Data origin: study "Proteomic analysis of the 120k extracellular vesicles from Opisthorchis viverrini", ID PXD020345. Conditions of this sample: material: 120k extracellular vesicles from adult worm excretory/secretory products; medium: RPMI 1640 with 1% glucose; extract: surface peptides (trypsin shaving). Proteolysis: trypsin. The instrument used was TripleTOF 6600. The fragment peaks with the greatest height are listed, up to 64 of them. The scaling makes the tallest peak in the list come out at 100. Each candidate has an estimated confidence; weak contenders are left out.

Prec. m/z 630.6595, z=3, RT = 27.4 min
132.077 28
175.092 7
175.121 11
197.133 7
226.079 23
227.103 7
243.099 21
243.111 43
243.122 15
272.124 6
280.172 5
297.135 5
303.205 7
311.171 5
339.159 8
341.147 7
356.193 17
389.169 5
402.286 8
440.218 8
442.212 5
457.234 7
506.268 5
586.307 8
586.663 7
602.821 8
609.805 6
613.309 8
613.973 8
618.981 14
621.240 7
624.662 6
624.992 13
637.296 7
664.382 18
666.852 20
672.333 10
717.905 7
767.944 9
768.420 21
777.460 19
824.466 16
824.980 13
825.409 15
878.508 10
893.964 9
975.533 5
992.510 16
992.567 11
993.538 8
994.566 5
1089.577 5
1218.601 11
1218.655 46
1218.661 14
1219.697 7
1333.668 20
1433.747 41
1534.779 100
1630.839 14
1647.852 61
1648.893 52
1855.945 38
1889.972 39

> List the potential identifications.
1) NQLTTNPENTIFDVKR: 0.99

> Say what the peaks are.
175.121: y1; 402.286: y3; 664.382: y5; 777.460: y6; 878.508: y7; 992.567: y8; 1218.655: y10; 666.852: y11 2+; 1433.747: y12; 1534.779: y13; 1647.852: y14; 243.111: b2; 356.193: b3; 457.234: b4; 672.333: b6; 975.533: y8-NH3; 1630.839: y14-NH3; 226.079: b2-NH3; 440.218: b4-NH3; 624.662: precursor-H2O 3+; 624.992: precursor-NH3 3+; 1889.972: precursor; 227.103: internal-PE; 341.147: internal-NPE

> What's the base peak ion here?
Assignment for m/z 1534.779: y13, i.e. the last 13 residues (TTNPENTIFDVKR), charge 1+.